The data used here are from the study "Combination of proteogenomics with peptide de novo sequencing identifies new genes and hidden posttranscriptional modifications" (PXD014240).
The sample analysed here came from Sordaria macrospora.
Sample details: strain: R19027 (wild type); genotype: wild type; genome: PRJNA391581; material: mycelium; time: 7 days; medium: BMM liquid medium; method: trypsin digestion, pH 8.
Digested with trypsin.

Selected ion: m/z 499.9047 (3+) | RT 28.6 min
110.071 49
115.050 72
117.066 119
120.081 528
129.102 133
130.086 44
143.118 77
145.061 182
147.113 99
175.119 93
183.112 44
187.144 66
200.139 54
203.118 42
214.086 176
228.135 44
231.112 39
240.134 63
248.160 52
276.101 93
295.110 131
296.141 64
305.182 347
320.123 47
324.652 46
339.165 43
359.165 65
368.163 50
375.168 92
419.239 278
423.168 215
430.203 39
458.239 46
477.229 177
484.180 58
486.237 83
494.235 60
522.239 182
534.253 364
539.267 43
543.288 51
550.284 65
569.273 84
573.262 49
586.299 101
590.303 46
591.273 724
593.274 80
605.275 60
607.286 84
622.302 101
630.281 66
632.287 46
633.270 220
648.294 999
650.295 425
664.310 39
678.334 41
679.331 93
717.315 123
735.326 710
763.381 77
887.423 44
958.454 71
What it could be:
#1 FM[+15.9949]QVAGLSGGGGDGTK (0.99)
Modifications: oxidation on M2; Chemical formula: C62H100N18O23S; Mass error: -0.4 ppm; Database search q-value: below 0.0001; Measured neutral mass: 1496.692 Da
What each peak is: 115.050 GG internal; 117.066 SG-CO internal; 120.081 immonium F; 129.102 y1-H2O+; 130.086 y1-NH3+; 145.061 SG internal; 147.113 y1+; 200.139 QV-CO internal; 228.135 QV internal; 231.112 b2-CH4SO+; 248.160 y2+; 276.101 M[+15.9949]Q internal; 295.110 b2+; 296.141 y7++; 305.182 y3+; 324.652 y8++; 359.165 y9-H2O++; 368.163 y9++; 375.168 M[+15.9949]QV internal; 423.168 b3+; 458.239 b4-CH4SO+; 477.229 y5+; 494.235 parent-NH3+++; 522.239 b4+; 534.253 y6+; 573.262 y7-H2O+; 586.299 b6-CH4SO+; 591.273 y7+; 593.274 b5+; 622.302 a6+; 630.281 y8-H2O+; 632.287 b6-H2O+; 633.270 b6-NH3+; 648.294 y8+; 650.295 b6+; 717.315 y9-H2O+; 735.326 y9+; 763.381 b7+; 887.423 y11-H2O+; 958.454 y12-H2O+